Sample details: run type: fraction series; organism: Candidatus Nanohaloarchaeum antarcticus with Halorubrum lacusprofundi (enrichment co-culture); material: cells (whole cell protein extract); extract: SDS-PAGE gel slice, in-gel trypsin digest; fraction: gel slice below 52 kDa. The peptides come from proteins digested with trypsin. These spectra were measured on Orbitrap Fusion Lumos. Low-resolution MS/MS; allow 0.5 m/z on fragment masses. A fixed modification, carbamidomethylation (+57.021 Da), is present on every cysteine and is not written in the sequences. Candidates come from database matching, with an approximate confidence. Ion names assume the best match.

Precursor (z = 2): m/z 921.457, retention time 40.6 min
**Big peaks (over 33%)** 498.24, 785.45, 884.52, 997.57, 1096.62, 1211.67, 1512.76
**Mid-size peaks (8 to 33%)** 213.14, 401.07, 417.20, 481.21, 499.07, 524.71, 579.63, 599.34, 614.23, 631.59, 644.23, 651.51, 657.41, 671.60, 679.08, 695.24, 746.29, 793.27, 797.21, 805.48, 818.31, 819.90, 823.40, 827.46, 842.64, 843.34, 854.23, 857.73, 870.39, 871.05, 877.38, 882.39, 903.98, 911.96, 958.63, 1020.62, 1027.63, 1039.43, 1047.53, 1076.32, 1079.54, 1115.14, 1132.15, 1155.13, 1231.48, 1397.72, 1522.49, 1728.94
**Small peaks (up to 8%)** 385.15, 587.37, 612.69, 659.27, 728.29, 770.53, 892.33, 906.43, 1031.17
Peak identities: 498.24 y(4), 599.34 y(5), 785.45 y(6), 884.52 y(7), 997.57 y(8), 1096.62 y(9), 1211.67 y(10), 1397.72 y(11), 1512.76 y(12), 746.29 b(6), 481.21 y(4)-NH3, 1079.54 y(9)-NH3, 213.14 b(2)-H2O, 614.23 b(5)-NH3, 728.29 b(6)-H2O, 827.46 b(7)-H2O, 417.20 a(4), 499.07 y(4) 13C
Sequence: ETVDWDVLVWTPPER, secure, 99%
Monoisotopic mass: 1840.8996 Da
Explained intensity: 55%
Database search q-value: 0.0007
Residues the ladder does not order: E1-V3, P12-R15